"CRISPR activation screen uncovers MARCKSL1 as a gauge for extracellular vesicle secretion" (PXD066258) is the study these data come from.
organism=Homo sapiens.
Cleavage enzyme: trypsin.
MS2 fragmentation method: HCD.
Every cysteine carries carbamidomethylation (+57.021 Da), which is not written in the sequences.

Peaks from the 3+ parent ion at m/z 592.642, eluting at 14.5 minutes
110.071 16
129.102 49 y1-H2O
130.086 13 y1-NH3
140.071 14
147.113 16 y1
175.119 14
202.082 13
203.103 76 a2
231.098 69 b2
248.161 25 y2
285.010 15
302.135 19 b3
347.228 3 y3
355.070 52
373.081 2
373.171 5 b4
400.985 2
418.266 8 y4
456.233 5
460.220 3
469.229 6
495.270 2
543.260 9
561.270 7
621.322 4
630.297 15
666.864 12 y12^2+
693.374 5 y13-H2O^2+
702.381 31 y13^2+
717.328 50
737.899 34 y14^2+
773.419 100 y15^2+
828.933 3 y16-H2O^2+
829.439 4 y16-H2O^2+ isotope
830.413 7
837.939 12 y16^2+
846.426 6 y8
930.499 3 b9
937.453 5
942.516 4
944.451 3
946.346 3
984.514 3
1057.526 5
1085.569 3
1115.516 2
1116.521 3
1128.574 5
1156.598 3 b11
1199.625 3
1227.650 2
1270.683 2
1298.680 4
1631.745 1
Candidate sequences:
* TEAAATTRKPESN[Deamidated]AVTK (prob. 0.95)
Formula: C73H126N22O29
Intensity explained: 63%
Bond coverage: 11 of 16
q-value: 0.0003
Stretches of unproven order: T6-K9, P10-E11, S12-N13